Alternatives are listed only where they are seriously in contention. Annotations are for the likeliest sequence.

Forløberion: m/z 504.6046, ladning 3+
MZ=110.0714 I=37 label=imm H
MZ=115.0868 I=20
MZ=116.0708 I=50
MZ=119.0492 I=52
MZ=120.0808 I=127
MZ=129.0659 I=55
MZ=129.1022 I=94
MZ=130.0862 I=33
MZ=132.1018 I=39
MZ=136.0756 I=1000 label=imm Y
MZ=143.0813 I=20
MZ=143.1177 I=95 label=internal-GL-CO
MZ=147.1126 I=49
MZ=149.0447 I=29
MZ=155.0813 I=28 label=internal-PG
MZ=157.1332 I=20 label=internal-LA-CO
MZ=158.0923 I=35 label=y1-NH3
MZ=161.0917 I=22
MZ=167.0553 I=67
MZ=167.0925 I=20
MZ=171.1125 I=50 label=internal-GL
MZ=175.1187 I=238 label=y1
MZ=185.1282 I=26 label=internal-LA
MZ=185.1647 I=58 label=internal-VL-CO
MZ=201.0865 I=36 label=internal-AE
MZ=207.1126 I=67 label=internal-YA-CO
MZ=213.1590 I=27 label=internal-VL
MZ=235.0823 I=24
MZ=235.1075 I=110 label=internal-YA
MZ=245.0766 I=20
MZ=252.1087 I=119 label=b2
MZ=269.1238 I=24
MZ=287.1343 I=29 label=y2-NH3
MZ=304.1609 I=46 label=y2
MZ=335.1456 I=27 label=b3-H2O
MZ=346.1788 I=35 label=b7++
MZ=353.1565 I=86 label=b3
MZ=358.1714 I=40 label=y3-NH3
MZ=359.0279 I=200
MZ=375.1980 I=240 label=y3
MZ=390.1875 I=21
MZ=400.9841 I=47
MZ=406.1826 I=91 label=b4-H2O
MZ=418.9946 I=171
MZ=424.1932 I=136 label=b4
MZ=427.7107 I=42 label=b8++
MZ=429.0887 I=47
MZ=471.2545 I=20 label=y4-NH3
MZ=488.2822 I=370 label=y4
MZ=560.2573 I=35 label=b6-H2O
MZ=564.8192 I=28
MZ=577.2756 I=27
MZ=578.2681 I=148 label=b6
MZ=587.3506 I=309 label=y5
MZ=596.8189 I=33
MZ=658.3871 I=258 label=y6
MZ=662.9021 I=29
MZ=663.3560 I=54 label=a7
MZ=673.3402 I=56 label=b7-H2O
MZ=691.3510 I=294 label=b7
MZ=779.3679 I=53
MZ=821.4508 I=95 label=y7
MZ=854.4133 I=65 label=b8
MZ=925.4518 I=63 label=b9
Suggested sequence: [Carbamidomethyl]-GHTAPGLYAVLAER, medium or GH[Carbamidomethyl]TAPGLYAVLAER, very low
Same sequence; the site is what is uncertain.
Observed mass: 1510.792 Da

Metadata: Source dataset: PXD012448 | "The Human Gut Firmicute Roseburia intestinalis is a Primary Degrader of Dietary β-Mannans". Origin (species): Roseburia intestinalis L1-82. Recorded for this sample: strain: L1-82; genome: PRJNA30005; medium: YCFA with 0.5% glucose; time: mid-exponential phase. Proteins were proteolysed with trypsin. Measured on Q Exactive (HCD).